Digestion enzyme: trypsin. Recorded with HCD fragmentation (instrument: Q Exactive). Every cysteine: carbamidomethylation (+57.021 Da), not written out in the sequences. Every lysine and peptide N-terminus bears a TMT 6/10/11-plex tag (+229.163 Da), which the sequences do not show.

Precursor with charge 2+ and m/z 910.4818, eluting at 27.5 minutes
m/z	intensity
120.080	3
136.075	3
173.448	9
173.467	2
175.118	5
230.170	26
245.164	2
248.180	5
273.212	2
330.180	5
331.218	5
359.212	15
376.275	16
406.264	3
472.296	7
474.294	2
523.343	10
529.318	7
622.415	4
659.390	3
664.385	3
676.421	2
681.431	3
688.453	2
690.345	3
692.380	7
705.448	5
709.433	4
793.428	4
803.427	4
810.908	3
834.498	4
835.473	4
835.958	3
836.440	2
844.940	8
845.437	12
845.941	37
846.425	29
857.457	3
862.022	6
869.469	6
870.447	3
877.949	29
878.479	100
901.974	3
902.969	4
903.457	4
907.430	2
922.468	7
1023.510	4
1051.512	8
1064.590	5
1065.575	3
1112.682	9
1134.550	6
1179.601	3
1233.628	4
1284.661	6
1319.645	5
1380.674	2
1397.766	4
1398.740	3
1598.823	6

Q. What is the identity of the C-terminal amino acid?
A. That is lysine (K).

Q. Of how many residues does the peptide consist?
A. 11 residues in total.

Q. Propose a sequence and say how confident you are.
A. ELGYTEEM[Oxidation]VFK - 99%

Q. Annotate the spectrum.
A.
120.080  imm(F)
136.075  imm(Y)
230.170  cleaved tag
331.218  a1
359.212  b1
376.275  y1
472.296  b2
523.343  y2
529.318  b3
622.415  y3
664.385  a4
692.380  b4
705.448  y4-CH4SO
793.428  b5
878.479  p-CH4SO++
901.974  p-NH3++
922.468  b6
1051.512  b7
1134.550  b8-CH4SO
1284.661  y9-CH4SO

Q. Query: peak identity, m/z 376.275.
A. The identity of the m/z 376.275 peak is y1: the last residue (K), charge 1+.

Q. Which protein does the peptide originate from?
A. NADH-cytochrome b5 reductase-like protein (CBR2, P83291), residues 317 to 327.

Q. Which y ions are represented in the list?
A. y1, y2 and y3.